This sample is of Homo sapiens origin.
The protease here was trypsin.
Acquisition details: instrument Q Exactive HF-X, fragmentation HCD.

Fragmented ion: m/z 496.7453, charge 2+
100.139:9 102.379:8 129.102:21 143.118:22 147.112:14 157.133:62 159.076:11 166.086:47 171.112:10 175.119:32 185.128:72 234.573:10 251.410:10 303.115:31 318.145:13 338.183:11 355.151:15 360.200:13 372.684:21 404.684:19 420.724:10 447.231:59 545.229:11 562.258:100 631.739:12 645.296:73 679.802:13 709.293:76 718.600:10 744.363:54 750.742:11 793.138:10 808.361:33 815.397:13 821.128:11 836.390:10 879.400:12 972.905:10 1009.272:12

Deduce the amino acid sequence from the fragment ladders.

With a charge of 2+, the precursor at m/z 496.7453 amounts to 991.476 Da as a neutral molecule.

y series, C-terminal end first, starting from the mass of water plus a proton (19.018):
y1 175.119: +156.101 = R
y3 360.200: +185.081 = a gap that could be A + N, or G + Q
y4 447.231: +87.031 = S
y5 562.258: +115.027 = D
y6 709.293: +147.035 = M(+15.99)
y7 808.361: +99.068 = V
y8 879.400: +71.039 = A
Delta (MH+ - last y): 113.08 = L/I

So far the sequence reads LAVM[Oxidation]DS<185.081>R, with masses in place of the unread parts. L is written for L/I.

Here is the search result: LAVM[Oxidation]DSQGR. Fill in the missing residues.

The gap of 185.081 is QG, calculated 185.080.
The whole peptide comes to 991.476 Da, against 991.476 measured.

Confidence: secure, 99%
Assignments: 143.12 is int AV-CO, 157.13 is a2, 171.11 is int AV, 175.12 is y1, 185.13 is b2, 355.15 is y6^2, 360.20 is y3, 372.68 is y7-CH4SO^2, 404.68 is y7^2, 447.23 is y4, 545.23 is y5-NH3, 562.26 is y5, 645.30 is y6-CH4SO, 709.29 is y6, 744.36 is y7-CH4SO, 808.36 is y7, 815.40 is y8-CH4SO, 879.40 is y8